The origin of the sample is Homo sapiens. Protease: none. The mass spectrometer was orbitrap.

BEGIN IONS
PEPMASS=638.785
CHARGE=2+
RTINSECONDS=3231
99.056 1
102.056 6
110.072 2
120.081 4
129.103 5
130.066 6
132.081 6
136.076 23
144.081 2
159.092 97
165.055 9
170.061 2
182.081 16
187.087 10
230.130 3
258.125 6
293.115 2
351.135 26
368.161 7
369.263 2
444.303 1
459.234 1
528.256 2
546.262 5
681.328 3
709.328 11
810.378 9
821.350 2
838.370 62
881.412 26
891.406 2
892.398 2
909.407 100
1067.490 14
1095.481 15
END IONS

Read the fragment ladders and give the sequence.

The uncharged mass of the precursor at m/z 638.785 (2+) is 1275.555 Da.

Stepping through the b ions from the N-terminus, beginning from a proton (1.007):
b 459.234: +458.227 = an unread stretch
b 546.262: +87.028 = S
b 709.328: +163.066 = Y
b 838.370: +129.042 = E
b 909.407: +71.037 = A
b 1095.481: +186.074 = W
Final b -> MH+ less water: 163.07 = Y

That gives <gap 458.227>SYEAWY; these steps do not settle the rest.

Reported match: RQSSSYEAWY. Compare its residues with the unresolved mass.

The gap of 458.227 is RQSS, calculated 458.224.
Calculated mass 1275.552 Da; observed 1275.555 Da.

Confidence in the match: 99%
Assigned peaks: 102.056 [imm. E], 136.076 [imm. Y], 159.092 [imm. W], 182.081 [y1], 230.130 [internal AW-CO], 258.125 [internal AW], 293.115 [internal YE], 368.161 [y2], 459.234 [b4], 528.256 [b5-H2O], 546.262 [b5], 681.328 [a6], 709.328 [b6], 810.378 [a7], 821.350 [b7-NH3], 838.370 [b7], 881.412 [a8], 909.407 [b8], 1067.490 [a9], 1095.481 [b9]